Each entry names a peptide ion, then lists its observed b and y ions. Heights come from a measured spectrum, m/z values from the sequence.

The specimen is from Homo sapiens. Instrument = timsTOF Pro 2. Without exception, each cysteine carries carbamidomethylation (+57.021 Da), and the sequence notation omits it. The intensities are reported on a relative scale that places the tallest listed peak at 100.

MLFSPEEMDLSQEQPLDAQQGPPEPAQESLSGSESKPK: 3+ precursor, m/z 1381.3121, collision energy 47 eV
244.166 66 y2
245.132 58 b2
392.200 78 b3
459.293 100 y4
479.232 54 b4
576.285 88 b5
705.328 51 b6
722.868 88 y14 2+
732.389 14 y7
819.421 45 y8
834.370 37 b7
884.442 73 y17 2+
912.952 59 y18 2+
965.411 63 b8
976.982 71 y19 2+
1041.011 73 y20 2+
1076.529 33 y21 2+
1080.438 43 b9
1134.043 60 y22 2+
1148.579 35 y11
1190.585 80 y23 2+
1193.522 48 b10
1239.111 53 y24 2+
1280.554 48 b11
1367.662 78 y26 2+
1431.691 69 y27 2+
1475.207 11 y28 2+
1537.655 5 b13
1589.263 75 y30 2+
1654.783 35 y31 2+

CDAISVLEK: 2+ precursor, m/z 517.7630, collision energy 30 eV
276.065 68 b2
347.102 81 b3
389.239 46 y3
460.186 76 b4
488.308 35 y4
575.340 96 y5
646.286 70 b6
688.424 61 y6
759.461 100 y7
874.488 68 y8

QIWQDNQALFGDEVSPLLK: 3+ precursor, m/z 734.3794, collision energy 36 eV
428.229 56 b3
470.334 46 y4
557.366 67 y5
656.434 88 y6
671.315 45 b5
785.358 33 b6
785.477 23 y7
900.504 100 y8
913.416 37 b7
957.525 79 y9
984.453 31 b8
1097.537 32 b9
1104.594 63 y10
1217.678 24 y11
1288.715 43 y12

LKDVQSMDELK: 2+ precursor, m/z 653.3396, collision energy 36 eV
357.213 21 b3
389.239 53 y3
504.266 44 y4
671.372 55 b6
722.339 100 y6
850.398 73 y7
949.466 23 y8
1046.482 18 b9
1064.493 45 y9
1159.566 44 b10
1192.588 34 y10

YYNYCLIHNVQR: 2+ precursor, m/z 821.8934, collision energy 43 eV
303.178 45 y2
327.134 29 b2
402.246 28 y3
441.177 73 b3
516.289 49 y4
604.240 22 b4
653.348 100 y5
766.432 31 y6
877.355 34 b6
879.516 37 y7
990.439 17 b7
1039.547 54 y8
1127.498 11 b8
1202.610 53 y9
1316.653 73 y10

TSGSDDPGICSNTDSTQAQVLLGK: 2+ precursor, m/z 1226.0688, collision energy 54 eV
317.218 38 y3
430.302 52 y4
529.371 31 y5
563.194 54 b6
657.429 22 y6
660.247 31 b7
717.269 79 b8
728.466 100 y7
830.353 49 b9
856.525 43 y8
990.383 61 b10
1044.605 18 y10
1077.415 46 b11
1159.632 27 y11
1621.785 42 y15

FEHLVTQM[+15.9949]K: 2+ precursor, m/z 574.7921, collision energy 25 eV
294.148 94 y2
523.254 63 y4
527.261 100 b4
622.323 48 y5
626.330 50 b5
855.436 85 b7
1002.471 77 b8

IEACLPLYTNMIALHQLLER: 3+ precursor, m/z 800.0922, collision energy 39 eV
243.134 89 b2
304.162 68 y2
314.171 59 b3
474.202 91 b4
587.286 46 b5
658.388 45 y5
684.339 34 b6
719.895 74 y12 2+
795.447 100 y6
801.427 50 y13 2+
857.969 39 y14 2+
906.495 64 y15 2+
908.531 44 y7
963.037 79 y16 2+
979.568 33 y8
1043.053 59 y17 2+
1061.534 67 b9
1223.693 46 y10
1337.736 29 y11
1601.847 14 y13

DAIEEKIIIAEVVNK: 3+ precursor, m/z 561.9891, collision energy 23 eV
294.671 34 y5 2+
300.155 26 b3
386.732 23 y7 2+
429.198 30 b4
456.755 31 b8 2+
513.297 40 b9 2+
588.335 24 y5
613.337 25 b11 2+
659.372 100 y6
692.906 26 y12 2+
749.448 35 y13 2+
769.427 23 b14 2+
772.456 23 y7
912.504 39 b8
1025.588 27 b9

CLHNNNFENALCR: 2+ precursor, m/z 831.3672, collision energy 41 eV
335.150 56 y2
411.181 100 b3
519.271 52 y4
525.224 58 b4
633.314 75 y5
639.267 56 b5
753.310 90 b6
762.356 71 y6
900.378 34 b7
1023.468 44 y8
1029.421 58 b8
1137.511 32 y9
1214.501 47 b10
1251.553 36 y10
1388.612 55 y11

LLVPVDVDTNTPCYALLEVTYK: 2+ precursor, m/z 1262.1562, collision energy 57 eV
411.224 89 y3
423.297 81 b4
510.292 44 y4
522.365 100 b5
637.392 87 b6
639.335 94 y5
736.460 51 b7
851.487 40 b8
936.540 87 y8
952.535 74 b9
1099.603 18 y9
1167.626 39 b11
1264.678 19 b12
1356.687 71 y11

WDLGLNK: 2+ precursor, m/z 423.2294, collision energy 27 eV
374.240 63 y3
415.198 100 b3
431.261 68 y4
544.345 89 y5
585.303 97 b5
659.372 48 y6

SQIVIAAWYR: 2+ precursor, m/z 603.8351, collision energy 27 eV
216.098 79 b2
329.182 59 b3
338.182 42 y2
428.250 40 b4
524.262 46 y3
541.334 54 b5
595.299 41 y4
612.372 20 b6
666.336 43 y5
683.409 34 b7
779.420 37 y6
878.488 79 y7
991.572 100 y8
1032.551 49 b9

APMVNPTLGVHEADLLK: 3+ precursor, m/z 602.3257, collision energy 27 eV
399.206 30 b4
413.227 59 y7 2+
491.272 27 y9 2+
513.249 29 b5
559.345 32 y5
646.864 100 y12 2+
688.388 19 y6
703.886 59 y13 2+
716.848 34 b14 2+
753.420 44 y14 2+
773.390 23 b15 2+
818.940 83 y15 2+
825.446 36 y7
829.932 28 b16 2+
867.466 33 y16 2+
881.455 25 b9
924.515 8 y8
980.523 15 b10
981.536 35 y9
1094.620 27 y10
1292.721 30 y12